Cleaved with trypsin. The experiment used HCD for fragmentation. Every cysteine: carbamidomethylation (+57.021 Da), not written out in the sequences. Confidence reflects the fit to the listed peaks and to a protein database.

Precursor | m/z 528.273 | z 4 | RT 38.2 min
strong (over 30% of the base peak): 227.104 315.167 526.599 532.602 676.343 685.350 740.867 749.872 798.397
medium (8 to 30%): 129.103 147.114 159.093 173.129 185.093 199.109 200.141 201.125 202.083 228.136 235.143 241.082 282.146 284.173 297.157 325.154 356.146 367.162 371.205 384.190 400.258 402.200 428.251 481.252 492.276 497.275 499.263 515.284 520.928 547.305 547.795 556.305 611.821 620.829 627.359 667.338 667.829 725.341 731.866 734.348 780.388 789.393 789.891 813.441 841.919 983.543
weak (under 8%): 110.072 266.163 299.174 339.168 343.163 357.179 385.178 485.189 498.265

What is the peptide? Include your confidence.
ISNLSPEEEQGLWKQSHK
Confidence in the match: firm
Other candidates: n/a

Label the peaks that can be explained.
y1: 147.11
y2: 284.17
y3: 371.21
y4: 499.26
y5: 627.36
y6: 813.44
y8: 983.54
y8^2: 492.28
y9^2: 556.31
y10^2: 620.83
y11^2: 685.35
y12^2: 749.87
y13^2: 798.40
y13^3: 532.60
y14^2: 841.92
b2: 201.13
b3: 315.17
b4: 428.25
b5: 515.28
y1-H2O: 129.10
y2-H2O: 266.16
y4-H2O: 481.25
y9-H2O^2: 547.31
y9-NH3^2: 547.80
y10-H2O^2: 611.82
y11-H2O^2: 676.34
y12-H2O^2: 740.87
y13-H2O^2: 789.39
y13-NH3^2: 789.89
b3-H2O: 297.16
b5-H2O: 497.28
a2: 173.13
a4: 400.26
int SP: 185.09
int PE-CO: 199.11
int NL-CO: 200.14
int SN: 202.08
int PE: 227.10
int NL: 228.14
int QGL: 299.17
int PEE: 356.15
int SNLS: 402.20
int PEEE: 485.19
immonium H: 110.07
immonium W: 159.09

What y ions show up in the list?
y1, y2, y3, y4, y5, y6, y8, y9, y10, y11, y12, y13 and y14.

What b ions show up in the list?
b2, b3, b4 and b5.